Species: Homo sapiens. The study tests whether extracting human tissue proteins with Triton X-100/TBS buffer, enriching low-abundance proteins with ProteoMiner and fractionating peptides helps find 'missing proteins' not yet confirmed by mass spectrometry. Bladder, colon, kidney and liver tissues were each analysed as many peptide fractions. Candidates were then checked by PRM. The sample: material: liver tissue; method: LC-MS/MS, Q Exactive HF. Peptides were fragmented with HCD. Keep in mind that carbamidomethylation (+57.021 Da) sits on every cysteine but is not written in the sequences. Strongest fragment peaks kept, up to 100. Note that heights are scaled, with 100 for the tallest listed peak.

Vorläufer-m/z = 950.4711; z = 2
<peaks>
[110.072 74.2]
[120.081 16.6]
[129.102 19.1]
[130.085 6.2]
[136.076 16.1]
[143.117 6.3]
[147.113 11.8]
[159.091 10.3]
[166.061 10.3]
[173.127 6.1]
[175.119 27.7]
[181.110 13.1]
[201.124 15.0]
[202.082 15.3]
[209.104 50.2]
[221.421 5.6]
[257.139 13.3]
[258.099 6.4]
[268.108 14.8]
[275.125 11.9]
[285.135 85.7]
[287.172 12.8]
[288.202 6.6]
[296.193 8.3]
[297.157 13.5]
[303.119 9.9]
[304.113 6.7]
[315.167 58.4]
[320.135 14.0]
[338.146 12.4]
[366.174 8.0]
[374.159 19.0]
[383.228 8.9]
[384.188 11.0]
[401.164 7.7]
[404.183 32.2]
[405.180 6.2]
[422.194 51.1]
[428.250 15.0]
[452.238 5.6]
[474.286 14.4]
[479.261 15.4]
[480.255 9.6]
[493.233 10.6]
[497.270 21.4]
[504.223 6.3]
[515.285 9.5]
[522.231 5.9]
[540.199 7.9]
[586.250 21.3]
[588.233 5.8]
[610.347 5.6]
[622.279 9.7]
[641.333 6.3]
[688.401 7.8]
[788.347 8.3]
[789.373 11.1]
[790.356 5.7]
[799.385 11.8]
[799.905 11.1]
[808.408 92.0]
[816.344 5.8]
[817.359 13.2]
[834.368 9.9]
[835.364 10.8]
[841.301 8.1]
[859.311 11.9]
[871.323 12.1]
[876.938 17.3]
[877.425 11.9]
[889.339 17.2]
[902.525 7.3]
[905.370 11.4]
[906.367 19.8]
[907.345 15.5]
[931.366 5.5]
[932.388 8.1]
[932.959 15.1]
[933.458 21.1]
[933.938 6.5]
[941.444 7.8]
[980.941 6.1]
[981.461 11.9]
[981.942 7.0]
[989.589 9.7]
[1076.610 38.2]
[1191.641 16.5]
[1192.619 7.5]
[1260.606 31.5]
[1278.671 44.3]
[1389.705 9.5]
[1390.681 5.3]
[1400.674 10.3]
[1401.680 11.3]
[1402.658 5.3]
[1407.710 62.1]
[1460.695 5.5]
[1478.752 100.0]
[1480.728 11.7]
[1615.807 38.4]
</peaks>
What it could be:
1. FHHAESDSSTLTLWLR (99%)
Mods: none; Theoretical neutral mass: 1898.9275 Da; Precursor mass error: +0.1 ppm; Cleavages seen: 11 of 15; Protein's organism: Homo sapiens; Precursor neutral mass: 1898.928 Da
Fragment annotation: imm. H 110.072, imm. F 120.081, imm. W 159.091, y1 175.119, internal HA-CO 181.110, internal HA 209.104, a2 257.139, internal HH 275.125, b2 285.135, y2 288.202, internal HAE-H2O 320.135, internal HAE 338.146, b3-H2O 404.183, b3 422.194, y3 474.286, b4 493.233, b5 622.279, y14-NH3^2+ 799.905, y14^2+ 808.408, y15^2+ 876.938, y8 989.589, y9 1076.610, y10 1191.641, y11 1278.671, y12-H2O 1389.705, y12-NH3 1390.681, y12 1407.710, y13 1478.752, y14 1615.807